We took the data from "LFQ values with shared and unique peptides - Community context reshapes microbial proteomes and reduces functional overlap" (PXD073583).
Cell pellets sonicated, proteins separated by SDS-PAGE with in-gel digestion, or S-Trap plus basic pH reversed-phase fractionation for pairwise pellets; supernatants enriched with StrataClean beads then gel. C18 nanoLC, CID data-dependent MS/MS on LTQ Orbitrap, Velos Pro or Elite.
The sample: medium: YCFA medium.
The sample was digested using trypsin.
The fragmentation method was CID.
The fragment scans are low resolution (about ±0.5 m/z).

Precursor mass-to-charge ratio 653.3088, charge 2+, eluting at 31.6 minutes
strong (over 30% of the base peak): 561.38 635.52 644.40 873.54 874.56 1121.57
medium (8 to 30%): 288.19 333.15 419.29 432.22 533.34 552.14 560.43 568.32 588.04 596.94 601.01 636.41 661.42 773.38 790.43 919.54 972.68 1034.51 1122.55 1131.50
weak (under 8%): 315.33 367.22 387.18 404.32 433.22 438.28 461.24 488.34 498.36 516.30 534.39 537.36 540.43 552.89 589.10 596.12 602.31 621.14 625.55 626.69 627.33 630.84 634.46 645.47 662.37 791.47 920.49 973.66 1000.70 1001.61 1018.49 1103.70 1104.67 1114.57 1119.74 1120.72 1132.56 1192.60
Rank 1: IASDEEQNMIR
How sure: very strong
Mods: none; Elemental formula: C52H88N16O21S; Cleavages seen: 10 of 10; Protein: non-specific serine/threonine protein kinase (SAMN02745229_03813, A0A1M6EYB3); Protein positions: 291-301; Precursor neutral mass: 1304.603 Da; Residues whose order the peaks leave open: none
Fragment matches:
y2	288.19
b4	387.18
y3	419.29
b5-H2O	498.36
y4	533.34
y4 isotope	534.39
y9 2+	561.38
y10-H2O 2+	588.04
y10 2+	596.94
b6-H2O	627.33
prec-H2O 2+	644.40
y5	661.42
y5 isotope	662.37
b7	773.38
y6	790.43
y6 isotope	791.47
y7	919.54
y7 isotope	920.49
b9	1018.49
y8	1034.51
b10-NH3	1114.57
y9	1121.57
y9 isotope	1122.55
b10	1131.50
b10 isotope	1132.56
y10	1192.60